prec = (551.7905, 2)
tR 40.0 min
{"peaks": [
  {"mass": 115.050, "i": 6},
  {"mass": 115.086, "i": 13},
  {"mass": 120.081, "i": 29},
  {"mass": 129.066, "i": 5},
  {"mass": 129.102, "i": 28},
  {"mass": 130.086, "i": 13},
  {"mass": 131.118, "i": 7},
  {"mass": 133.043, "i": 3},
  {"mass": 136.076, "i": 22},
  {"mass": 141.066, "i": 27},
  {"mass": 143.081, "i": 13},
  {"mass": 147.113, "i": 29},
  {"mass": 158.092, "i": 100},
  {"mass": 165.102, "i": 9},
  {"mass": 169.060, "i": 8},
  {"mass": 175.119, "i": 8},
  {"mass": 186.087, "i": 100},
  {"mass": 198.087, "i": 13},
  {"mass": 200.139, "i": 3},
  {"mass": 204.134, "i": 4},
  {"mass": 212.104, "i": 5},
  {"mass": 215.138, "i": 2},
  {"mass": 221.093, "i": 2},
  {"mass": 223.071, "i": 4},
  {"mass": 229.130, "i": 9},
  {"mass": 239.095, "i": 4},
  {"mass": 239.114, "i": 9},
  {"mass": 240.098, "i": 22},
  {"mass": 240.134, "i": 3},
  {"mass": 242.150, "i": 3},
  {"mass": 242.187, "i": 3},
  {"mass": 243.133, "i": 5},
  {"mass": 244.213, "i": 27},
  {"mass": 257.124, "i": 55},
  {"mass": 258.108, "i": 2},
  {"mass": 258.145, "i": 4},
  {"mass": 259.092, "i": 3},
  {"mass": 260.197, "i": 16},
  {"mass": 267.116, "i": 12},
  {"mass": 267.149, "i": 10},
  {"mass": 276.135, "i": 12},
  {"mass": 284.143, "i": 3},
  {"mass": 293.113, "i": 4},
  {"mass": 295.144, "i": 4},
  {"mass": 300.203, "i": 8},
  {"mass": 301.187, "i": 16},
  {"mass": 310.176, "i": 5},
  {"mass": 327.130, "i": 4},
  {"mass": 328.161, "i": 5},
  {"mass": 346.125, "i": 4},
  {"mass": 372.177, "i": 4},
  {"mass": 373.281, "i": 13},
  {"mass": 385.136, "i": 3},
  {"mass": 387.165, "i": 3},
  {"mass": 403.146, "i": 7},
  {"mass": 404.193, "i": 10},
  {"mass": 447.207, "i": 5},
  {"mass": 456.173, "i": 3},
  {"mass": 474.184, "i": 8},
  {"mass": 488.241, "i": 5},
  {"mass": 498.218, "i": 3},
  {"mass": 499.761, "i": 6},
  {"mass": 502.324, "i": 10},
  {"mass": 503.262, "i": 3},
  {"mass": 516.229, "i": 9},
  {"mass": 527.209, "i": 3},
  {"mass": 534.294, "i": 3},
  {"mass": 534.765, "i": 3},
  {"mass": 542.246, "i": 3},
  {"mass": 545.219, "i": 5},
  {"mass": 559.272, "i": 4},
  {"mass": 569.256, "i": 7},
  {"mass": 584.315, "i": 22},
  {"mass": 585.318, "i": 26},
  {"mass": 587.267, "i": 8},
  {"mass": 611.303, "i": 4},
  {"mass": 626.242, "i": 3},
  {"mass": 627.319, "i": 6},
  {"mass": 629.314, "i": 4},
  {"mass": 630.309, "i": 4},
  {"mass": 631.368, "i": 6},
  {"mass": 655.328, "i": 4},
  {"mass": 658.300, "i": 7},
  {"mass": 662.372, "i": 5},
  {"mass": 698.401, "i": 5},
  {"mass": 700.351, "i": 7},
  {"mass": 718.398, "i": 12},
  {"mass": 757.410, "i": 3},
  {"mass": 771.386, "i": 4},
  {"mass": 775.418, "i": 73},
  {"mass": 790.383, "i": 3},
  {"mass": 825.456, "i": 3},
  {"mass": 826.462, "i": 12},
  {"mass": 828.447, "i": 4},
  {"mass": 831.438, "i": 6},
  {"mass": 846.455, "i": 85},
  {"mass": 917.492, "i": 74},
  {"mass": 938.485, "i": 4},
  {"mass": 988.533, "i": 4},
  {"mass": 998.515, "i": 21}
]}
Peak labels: 147.113 -> y1, 260.197 -> y2, 373.281 -> y3, 502.324 -> y4, 631.368 -> y5, 718.398 -> y6, 775.418 -> y7, 846.455 -> y8, 917.492 -> y9, 988.533 -> y10, 186.087 -> b2, 257.124 -> b3, 328.161 -> b4, 129.102 -> y1-H2O, 130.086 -> y1-NH3, 242.187 -> y2-H2O, 757.410 -> y7-H2O, 828.447 -> y8-H2O, 169.060 -> b2-NH3, 239.114 -> b3-H2O, 240.098 -> b3-NH3, 158.092 -> a2, 229.130 -> a3, 115.086 -> int(AA-CO), 129.066 -> int(AG), 143.081 -> int(AA), 215.138 -> int(EL-CO), 243.133 -> int(EL), 259.092 -> int(EE), 346.125 -> int(SEE), 372.177 -> int(EEL), 403.146 -> int(GSEE)
Suggested sequence: NAAAGSEELLK
Est. probability: 99%
Mods: none
Chemical formula: C46H79N13O18
Calculated monoisotopic mass: 1101.5666 Da
Matched intensity: 59%
Cleavages seen: 10 of 10
Taxon: Entamoeba histolytica
Observed mass: 1101.566 Da

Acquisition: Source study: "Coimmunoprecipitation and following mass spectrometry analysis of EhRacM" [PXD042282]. Source species: Entamoeba histolytica HM-1:IMSS. The proteins underwent trypsin digestion. These spectra were measured on Orbitrap Fusion Lumos.